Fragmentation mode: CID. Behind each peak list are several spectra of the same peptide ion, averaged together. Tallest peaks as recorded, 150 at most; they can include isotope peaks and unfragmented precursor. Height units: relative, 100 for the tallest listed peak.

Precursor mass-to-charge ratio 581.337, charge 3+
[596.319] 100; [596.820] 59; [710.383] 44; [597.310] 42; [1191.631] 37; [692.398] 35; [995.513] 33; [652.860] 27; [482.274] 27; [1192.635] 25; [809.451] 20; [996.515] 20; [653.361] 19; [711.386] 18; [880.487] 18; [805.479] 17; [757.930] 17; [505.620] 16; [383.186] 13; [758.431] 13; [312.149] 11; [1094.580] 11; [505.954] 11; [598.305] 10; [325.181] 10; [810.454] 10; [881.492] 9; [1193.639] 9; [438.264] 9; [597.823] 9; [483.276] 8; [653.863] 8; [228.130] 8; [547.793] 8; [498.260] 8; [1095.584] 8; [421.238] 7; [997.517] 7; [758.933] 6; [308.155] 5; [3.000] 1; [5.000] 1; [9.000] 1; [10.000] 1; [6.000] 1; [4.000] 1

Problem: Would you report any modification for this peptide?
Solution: Modifications to report: none.

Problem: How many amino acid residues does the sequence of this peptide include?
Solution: Peptide length = 16 residues.

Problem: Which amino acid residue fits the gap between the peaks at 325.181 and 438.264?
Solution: Spacing 113.083 -> leucine or isoleucine (L/I), residue mass 113.084.

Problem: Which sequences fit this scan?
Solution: INPLIPVDAVIDHAVR (confidence 99%)

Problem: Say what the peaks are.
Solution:
| m/z | ion |
|---|---|
| 482.274 | y4 |
| 710.383 | y6 |
| 809.451 | y7 |
| 880.487 | y8 |
| 995.513 | y9 |
| 498.260 | y9^2 |
| 1094.580 | y10 |
| 547.793 | y10^2 |
| 1191.631 | y11 |
| 596.319 | y11^2 |
| 652.860 | y12^2 |
| 757.930 | y14^2 |
| 505.620 | y14^3 |
| 228.130 | b2 |
| 325.181 | b3 |
| 438.264 | b4 |
| 308.155 | b3-17 |
| 421.238 | b4-17 |
| 312.149 | internal PVD |
| 383.186 | internal PVDA |
| 483.276 | y4 iso1 |
| 505.954 | y14^3 iso1 |
| 596.820 | y11^2 iso1 |
| 653.361 | y12^2 iso1 |
| 653.863 | y12^2 iso2 |
| 711.386 | y6 iso1 |
| 758.431 | y14^2 iso1 |
| 758.933 | y14^2 iso2 |
| 810.454 | y7 iso1 |
| 881.492 | y8 iso1 |
| 996.515 | y9 iso1 |
| 997.517 | y9 iso2 |
| 1095.584 | y10 iso1 |
| 1192.635 | y11 iso1 |
| 1193.639 | y11 iso2 |